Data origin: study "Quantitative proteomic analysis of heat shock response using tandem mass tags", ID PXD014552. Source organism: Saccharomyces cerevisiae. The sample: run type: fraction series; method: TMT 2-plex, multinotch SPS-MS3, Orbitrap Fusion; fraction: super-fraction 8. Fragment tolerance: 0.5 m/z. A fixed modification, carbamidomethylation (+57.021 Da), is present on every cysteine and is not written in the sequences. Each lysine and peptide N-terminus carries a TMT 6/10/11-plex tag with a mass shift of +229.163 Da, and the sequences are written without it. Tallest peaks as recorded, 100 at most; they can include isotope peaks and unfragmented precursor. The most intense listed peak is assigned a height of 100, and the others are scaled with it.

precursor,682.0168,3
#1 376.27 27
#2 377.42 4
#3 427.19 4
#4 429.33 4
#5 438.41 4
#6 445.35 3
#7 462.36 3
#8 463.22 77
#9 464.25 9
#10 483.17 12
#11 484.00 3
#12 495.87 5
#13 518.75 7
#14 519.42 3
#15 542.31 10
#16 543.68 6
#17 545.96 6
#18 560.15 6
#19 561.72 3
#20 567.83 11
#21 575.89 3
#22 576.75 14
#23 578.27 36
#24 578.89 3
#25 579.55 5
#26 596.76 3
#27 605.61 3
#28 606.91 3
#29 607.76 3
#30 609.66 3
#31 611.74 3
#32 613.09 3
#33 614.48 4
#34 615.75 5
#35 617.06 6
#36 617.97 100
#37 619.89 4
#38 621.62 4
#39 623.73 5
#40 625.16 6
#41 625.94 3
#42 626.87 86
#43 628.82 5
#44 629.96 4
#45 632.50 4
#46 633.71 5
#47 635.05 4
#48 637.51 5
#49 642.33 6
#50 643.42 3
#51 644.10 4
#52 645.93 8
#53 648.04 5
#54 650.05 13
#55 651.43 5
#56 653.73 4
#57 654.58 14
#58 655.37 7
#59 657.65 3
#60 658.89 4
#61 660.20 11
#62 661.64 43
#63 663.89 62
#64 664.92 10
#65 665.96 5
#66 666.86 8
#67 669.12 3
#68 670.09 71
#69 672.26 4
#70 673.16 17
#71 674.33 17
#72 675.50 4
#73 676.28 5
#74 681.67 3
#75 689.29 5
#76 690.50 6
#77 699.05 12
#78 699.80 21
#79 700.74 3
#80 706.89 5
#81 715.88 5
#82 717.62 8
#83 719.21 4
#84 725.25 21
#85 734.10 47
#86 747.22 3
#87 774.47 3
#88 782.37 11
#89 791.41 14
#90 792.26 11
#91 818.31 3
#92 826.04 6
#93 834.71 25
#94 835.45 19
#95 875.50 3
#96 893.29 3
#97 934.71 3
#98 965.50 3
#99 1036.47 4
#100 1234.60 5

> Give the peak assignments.
y1 +K	376.27
y2 +S	463.22
y3 +D	578.27
b2 +QA	429.33
b3 +L	542.31
b4 +M(+15.99)	689.29
b5 +E	818.31
b6 +M(+15.99)	965.50
b6++	483.17
b7 +A	1036.47
b8++ +D	576.75
b9++ +T	626.87
b11++ +LT	734.10
b12++ +D	791.41
b9-H2O++	617.97
b12-H2O++	782.37
b13++ or y13-H2O++	834.71
y1 M+1	377.42
y2 M+1	464.25

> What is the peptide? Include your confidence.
{"QALM(+15.99)EM(+15.99)ADTLTDSK": 0.99}

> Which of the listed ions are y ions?
y1, y2 and y3.

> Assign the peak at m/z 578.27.
You are looking at y3 at m/z 578.27, which corresponds to the last 3 residues (DSK), charge 1+.

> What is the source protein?
CCR4-Not complex 3'-5'-exoribonuclease subunit Ccr4 (CCR4, P31384), residues 245 to 258.